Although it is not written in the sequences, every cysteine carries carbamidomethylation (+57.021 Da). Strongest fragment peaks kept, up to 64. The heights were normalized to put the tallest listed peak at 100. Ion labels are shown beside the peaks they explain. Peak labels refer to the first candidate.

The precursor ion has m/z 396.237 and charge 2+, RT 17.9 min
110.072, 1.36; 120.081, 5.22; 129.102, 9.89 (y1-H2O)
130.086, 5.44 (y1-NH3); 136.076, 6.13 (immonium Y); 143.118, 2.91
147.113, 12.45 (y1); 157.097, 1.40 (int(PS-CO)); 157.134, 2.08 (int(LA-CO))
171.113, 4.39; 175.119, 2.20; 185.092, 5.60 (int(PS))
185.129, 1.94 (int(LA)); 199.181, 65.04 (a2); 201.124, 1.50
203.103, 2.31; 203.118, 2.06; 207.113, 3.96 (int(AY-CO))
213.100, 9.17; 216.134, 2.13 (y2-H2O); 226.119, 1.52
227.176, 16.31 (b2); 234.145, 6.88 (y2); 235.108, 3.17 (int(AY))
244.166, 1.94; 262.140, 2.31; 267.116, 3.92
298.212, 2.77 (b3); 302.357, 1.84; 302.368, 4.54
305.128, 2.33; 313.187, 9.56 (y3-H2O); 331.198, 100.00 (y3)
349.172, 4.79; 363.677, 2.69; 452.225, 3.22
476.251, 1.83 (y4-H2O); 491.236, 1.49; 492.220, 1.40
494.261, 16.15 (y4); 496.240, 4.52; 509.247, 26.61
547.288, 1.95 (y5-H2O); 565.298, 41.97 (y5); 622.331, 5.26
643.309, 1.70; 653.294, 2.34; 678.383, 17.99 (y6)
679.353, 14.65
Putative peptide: LLAYPSK - 99%
Modifications: none
Cleavages seen: 6 of 6
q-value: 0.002
Measured neutral mass: 790.459 Da
Specificity: one end was not made by the enzyme

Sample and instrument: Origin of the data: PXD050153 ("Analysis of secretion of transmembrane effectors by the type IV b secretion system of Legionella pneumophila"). Taxonomy: Legionella pneumophila. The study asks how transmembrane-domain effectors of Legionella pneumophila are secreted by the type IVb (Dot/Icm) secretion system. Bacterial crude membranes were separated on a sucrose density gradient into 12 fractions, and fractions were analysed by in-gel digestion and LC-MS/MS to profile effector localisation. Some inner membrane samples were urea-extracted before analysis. Digestion of the proteins employed trypsin. The peptide ions were fragmented by HCD; the mass spectrometer was Q Exactive.